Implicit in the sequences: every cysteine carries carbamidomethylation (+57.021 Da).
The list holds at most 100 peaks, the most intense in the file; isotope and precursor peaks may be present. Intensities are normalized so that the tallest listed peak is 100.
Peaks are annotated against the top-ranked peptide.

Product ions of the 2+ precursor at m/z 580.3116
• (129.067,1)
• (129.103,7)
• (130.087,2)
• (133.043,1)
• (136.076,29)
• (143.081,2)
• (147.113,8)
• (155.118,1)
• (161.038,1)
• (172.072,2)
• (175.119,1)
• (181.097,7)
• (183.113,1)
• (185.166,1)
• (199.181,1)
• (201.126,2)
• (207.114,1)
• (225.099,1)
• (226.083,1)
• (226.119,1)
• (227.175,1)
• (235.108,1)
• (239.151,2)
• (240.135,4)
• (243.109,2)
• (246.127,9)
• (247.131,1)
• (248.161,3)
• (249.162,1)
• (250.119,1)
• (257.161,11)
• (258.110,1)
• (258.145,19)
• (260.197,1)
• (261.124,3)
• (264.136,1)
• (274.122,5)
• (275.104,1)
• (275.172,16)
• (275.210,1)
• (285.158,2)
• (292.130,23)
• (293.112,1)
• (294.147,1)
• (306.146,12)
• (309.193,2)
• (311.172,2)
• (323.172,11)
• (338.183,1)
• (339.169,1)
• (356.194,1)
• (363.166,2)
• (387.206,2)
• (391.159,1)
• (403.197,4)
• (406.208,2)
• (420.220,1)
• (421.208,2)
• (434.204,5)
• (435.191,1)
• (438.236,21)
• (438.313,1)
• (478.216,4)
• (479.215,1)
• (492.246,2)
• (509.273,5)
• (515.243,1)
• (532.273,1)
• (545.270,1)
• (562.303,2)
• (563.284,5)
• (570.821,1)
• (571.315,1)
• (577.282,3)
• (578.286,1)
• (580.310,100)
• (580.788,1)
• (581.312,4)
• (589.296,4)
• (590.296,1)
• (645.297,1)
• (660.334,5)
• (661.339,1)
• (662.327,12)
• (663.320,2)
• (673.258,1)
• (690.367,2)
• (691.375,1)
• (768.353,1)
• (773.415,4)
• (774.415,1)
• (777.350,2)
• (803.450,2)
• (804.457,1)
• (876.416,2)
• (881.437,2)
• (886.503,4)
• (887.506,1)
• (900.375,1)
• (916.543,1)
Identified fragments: 147.113 (y1+ +K), 532.273 (y6+), 589.296 (y7+ +G), 660.334 (y8+ +A), 773.415 (y9+ +L), 886.503 (y10+ +L), 274.122 (b2+ +CI), 387.206 (b3+ +L), 129.103 (y1-H2O+), 130.087 (y1-NH3+), 515.243 (y6-NH3+), 133.043 (a1+), 246.127 (a2+), 580.310 (precursor++), 247.131 (a2+ isotope), 590.296 (y7+ isotope), 661.339 (y8+ isotope), 774.415 (y9+ isotope), 887.506 (y10+ isotope)
ID: CILLAGPSGSGK
Conf.: high, 90%
Elemental formula: C49H86N14O16S
Monoisotopic mass: 1158.6067 Da
Intensity explained: 37%
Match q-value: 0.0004
Measured neutral mass: 1158.609 Da
Stretches of unproven order: C1-I2, P7-G11
Likely also present: QNIIIVDDTK, charge 2, m/z 579.82; its peaks: 243.109 (b2+), 248.161 (y2+), 356.194 (b3+), 478.216 (y4+), 577.282 (y5+), 690.367 (y6+), 803.450 (y7+), 916.543 (y8+)

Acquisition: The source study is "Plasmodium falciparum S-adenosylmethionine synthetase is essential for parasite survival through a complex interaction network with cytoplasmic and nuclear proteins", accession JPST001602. Sample details: organism: Plasmodium falciparum; strain: NF54; extract: streptavidin pull-down of biotinylated proteins; method: nanoLC-MS/MS Orbitrap Exploris 480 DDA positive mode. Protein digestion was performed with trypsin. Fragmentation was carried out by HCD.